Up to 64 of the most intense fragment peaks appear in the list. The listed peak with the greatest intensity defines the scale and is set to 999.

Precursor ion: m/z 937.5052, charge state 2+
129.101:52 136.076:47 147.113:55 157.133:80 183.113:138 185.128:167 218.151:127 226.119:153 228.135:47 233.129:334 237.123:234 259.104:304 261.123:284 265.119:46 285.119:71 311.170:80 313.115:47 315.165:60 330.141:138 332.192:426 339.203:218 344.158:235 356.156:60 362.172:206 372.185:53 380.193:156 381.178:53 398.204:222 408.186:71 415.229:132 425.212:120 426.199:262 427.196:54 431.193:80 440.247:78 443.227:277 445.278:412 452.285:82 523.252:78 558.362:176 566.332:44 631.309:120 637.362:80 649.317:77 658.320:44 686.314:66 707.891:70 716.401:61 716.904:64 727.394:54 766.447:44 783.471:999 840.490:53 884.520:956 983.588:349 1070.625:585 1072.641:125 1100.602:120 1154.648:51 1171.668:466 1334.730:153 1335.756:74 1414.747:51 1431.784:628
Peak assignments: 129.10 y1-H2O, 136.08 imm. Y, 147.11 y1, 157.13 a2, 185.13 b2, 218.15 y2, 226.12 int PQ, 228.14 int IN, 233.13 int PY-CO, 237.12 int YT-CO, 259.10 int SGN, 261.12 int PY, 265.12 int YT, 311.17 b4-H2O, 315.17 y3-NH3, 330.14 int ASGN, 332.19 y3, 339.20 int PQI, 344.16 int PYT-H2O, 356.16 int SGNP, 362.17 int PYT, 415.23 a5, 425.21 b5-H2O, 426.20 b5-NH3, 440.25 int TPQI, 443.23 b5, 445.28 y4, 452.29 int PQII, 523.25 b6-NH3, 558.36 y5, 566.33 int PQIIN, 649.32 int PYTSVT, 686.31 b7-NH3, 716.40 y13++, 716.90 y13++ M+1, 766.45 y7-NH3, 783.47 y7, 884.52 y8, 983.59 y9, 1070.63 y10, 1154.65 y11-NH3, 1171.67 y11, 1334.73 y12, 1414.75 y13-NH3, 1431.78 y13
Suggested sequence: LASGNPYTSVTPQIINAK, 0.99
PTMs: none; Molecular formula: C83H136N22O27; Precursor error: +0.7 ppm; Backbone bonds with an ion: 13 of 17; Stretches of unproven order: L1-A2, S3-N5, P12-Q13

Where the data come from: The sample under study is from Xenopus laevis. enzyme=trypsin. Acquisition instrument: Q Exactive Plus.